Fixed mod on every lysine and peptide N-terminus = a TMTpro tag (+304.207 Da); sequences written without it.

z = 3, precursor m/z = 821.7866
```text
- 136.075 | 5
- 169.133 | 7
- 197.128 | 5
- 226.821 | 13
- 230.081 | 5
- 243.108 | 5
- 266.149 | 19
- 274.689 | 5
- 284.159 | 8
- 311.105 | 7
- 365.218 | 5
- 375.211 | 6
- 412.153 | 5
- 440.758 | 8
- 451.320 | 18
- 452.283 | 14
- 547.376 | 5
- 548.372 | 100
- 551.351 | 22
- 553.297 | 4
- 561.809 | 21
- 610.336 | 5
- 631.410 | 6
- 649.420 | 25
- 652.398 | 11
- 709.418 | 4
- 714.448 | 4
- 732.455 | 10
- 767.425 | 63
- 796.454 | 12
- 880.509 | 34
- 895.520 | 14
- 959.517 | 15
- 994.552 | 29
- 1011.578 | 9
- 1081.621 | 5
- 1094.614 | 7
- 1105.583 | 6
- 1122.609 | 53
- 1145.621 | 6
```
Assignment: FVTDLNQPVSVYM[Oxidation]TPK 99%
PTMs: oxidation on M13 | Calculated monoisotopic mass: 2462.3376 Da | Error: +0.1 ppm | Explained intensity: 85% | Backbone bonds with an ion: 13 of 15 | Stretches of unproven order: P8-V9, S10-V11
Assignments:
```text
- 136.075 | 5 immonium Y
- 169.133 | 7 PV-CO internal
- 197.128 | 5 PV internal
- 226.821 | 13 unknown
- 230.081 | 5 unknown
- 243.108 | 5 NQ internal
- 266.149 | 19 PVS-H2O internal
- 274.689 | 5 y2 2+
- 284.159 | 8 PVS internal
- 311.105 | 7 YM[Oxidation] internal
- 365.218 | 5 unknown
- 375.211 | 6 unknown
- 412.153 | 5 YM[Oxidation]T internal
- 440.758 | 8 unknown
- 451.320 | 18 y1
- 452.283 | 14 b1
- 547.376 | 5 unknown
- 548.372 | 100 y2
- 551.351 | 22 b2
- 553.297 | 4 unknown
- 561.809 | 21 unknown
- 610.336 | 5 unknown
- 631.410 | 6 y3-H2O
- 649.420 | 25 y3
- 652.398 | 11 b3
- 709.418 | 4 unknown
- 714.448 | 4 unknown
- 732.455 | 10 y4-CH4SO
- 767.425 | 63 b4
- 796.454 | 12 y4
- 880.509 | 34 b5
- 895.520 | 14 y5-CH4SO
- 959.517 | 15 y5
- 994.552 | 29 b6
- 1011.578 | 9 unknown
- 1081.621 | 5 y7-CH4SO
- 1094.614 | 7 a7
- 1105.583 | 6 b7-NH3
- 1122.609 | 53 b7
- 1145.621 | 6 y7
```

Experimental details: Enzyme: trypsin. MS instrument: Orbitrap Fusion Lumos.